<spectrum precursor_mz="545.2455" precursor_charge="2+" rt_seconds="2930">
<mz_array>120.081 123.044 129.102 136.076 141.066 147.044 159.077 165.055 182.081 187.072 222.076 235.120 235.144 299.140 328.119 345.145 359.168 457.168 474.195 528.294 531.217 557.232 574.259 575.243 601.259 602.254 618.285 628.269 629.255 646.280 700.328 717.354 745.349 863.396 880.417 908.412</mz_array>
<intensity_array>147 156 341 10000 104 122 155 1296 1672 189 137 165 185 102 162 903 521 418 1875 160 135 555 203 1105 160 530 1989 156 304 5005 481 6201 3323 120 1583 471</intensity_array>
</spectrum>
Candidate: RSDDTAVYY, 99%
Modifications: none | Chemical formula: C47H68N12O18 | Error: -0.9 ppm | Bond coverage: 6 of 8 | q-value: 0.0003 | Order not shown by the fragments: R1-D3
Interpreted peaks: 136.08 imm. Y, 182.08 y(1), 345.15 y(2), 359.17 b(3), 457.17 b(4)-NH3, 474.20 b(4), 557.23 b(5)-H2O, 575.24 b(5), 618.29 a(6), 628.27 b(6)-H2O, 629.26 b(6)-NH3, 646.28 b(6), 717.35 a(7), 745.35 b(7), 880.42 a(8), 908.41 b(8)

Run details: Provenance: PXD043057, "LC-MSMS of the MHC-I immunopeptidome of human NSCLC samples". The sample was sourced from Homo sapiens. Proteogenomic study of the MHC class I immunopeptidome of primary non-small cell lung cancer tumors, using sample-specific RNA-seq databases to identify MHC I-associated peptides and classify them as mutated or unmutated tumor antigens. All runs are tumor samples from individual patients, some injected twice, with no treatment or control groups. Conditions of this sample: material: lung tumor tissue; clinical group: non-small cell lung carcinoma; extract: MHC class I immunoprecipitation (W6/32), eluted peptides. Enzyme field: none; sample not digested. Spectrometer: orbitrap.